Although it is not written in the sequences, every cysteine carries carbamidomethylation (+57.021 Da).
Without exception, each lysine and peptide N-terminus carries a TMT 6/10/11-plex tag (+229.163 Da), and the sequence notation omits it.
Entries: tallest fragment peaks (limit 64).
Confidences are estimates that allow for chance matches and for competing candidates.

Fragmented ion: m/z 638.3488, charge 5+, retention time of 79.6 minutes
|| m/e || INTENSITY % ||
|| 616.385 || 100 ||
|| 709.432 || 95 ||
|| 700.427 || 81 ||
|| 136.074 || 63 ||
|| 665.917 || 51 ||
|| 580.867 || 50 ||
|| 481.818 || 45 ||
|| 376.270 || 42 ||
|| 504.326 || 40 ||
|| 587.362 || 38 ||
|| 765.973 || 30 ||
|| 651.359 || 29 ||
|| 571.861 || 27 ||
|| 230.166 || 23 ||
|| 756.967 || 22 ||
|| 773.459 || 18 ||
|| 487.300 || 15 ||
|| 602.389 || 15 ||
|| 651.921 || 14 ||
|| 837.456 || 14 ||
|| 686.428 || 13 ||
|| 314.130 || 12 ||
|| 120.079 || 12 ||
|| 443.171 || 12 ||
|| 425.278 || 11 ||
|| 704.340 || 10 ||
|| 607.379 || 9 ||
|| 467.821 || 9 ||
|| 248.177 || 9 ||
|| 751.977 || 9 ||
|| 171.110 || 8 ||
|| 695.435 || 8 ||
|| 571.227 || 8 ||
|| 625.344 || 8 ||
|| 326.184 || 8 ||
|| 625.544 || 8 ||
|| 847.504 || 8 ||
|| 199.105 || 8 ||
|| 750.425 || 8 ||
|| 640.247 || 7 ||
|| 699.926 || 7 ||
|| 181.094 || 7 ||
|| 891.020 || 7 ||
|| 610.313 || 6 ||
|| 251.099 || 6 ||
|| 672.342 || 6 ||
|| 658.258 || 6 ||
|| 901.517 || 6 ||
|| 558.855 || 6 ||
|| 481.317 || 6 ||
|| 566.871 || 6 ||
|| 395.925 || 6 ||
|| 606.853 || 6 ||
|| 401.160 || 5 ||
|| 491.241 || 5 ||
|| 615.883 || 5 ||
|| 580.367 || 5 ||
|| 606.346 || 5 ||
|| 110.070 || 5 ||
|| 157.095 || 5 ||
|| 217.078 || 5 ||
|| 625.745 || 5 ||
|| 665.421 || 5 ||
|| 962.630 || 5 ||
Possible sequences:
  VYKLPTAVSLYSPTDEQSVM[Oxidation]QK, almost certain
Mods: oxidation on M20
Error: -11.9 ppm
From protein: Protein piccolo (Pclo, Q9QYX7)
Taxon: Mus musculus
Neutral mass: 3186.708 Da
Order not fixed by the main ion series: V1-K3, P5-T6, P13-Q17
Identified fragments:
136.07  immonium Y
171.11  internal AV
181.09  internal PT-H2O
199.11  internal PT
217.08  internal TD
230.17  intact tag
251.10  internal YS
314.13  internal PTD
326.18  y_3 2+
376.27  y_1
401.16  internal SPTD
425.28  b_3 2+
443.17  internal PTDE
481.82  b_4 2+
487.30  y_2-NH3
504.33  y_2
571.23  internal PTDEQ
571.86  b_6-H2O 2+
580.87  b_6 2+
587.36  y_3-CH4SO
607.38  b_7-H2O 2+
616.39  b_7 2+
625.54  precursor-CH4SO 5+
625.75  precursor-CH4SO 5+ iso1
651.36  y_3
658.26  internal PTDEQS
665.92  b_8 2+
672.34  y_10-CH4SO 2+
686.43  y_4-CH4SO
700.43  b_9-H2O 2+
704.34  y_10 2+
709.43  b_9 2+
750.43  y_4
756.97  b_10-H2O 2+
765.97  b_10 2+
773.46  y_5-CH4SO
837.46  y_5
847.50  b_11 2+
891.02  b_12 2+
901.52  y_6-CH4SO
962.63  b_4

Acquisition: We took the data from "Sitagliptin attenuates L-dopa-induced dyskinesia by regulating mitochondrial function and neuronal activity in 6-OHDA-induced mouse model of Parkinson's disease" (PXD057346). The analysed material came from Mus musculus. The sample: run type: fraction series; material: striatum; mixed conditions: vehicle + L-dopa and sitagliptin + L-dopa; fraction: fraction 01. Digestion was done with trypsin. Data were collected with HCD fragmentation on Orbitrap Exploris 240.